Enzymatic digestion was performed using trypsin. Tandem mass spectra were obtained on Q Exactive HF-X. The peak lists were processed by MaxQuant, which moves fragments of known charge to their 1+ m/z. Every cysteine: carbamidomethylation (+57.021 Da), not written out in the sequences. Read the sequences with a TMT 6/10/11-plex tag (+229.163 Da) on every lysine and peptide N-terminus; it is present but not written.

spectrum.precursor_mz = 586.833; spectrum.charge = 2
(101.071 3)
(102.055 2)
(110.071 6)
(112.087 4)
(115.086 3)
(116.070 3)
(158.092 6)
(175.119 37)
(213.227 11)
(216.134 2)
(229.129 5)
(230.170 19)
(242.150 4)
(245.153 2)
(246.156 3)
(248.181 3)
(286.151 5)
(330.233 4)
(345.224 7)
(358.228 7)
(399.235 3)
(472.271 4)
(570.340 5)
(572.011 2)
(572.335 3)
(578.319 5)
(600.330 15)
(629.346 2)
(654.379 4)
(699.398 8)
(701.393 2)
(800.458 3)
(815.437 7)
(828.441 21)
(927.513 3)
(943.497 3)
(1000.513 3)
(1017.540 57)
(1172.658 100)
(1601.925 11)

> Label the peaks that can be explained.
y1 175.12 | y2 246.16 | y3 345.22 | y6 701.39 | y7 815.44 | b1 358.23 | b2 472.27 | b3 600.33 | b4 699.40 | b5 828.44 | b6 927.51 | y1-NH3 158.09 | y2-NH3 229.13 | a1 330.23 | a3 572.34 | parent-NH3++ 578.32 | parent 1172.66 | imm. Q 101.07 | imm. E 102.06 | imm. R-NH3 112.09 | cleaved tag 230.17

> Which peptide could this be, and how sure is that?
1. QNQVEVAR, probability 99%

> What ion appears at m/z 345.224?
The peak at m/z 345.224 is the ion y3, which here means the last 3 residues (VAR), charge 1+.

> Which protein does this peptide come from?
Ankyrin-1 (ANK1, P16157), residues 612 to 619.

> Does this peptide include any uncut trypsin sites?
No missed cleavages.

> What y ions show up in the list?
y1, y2, y3, y6 and y7.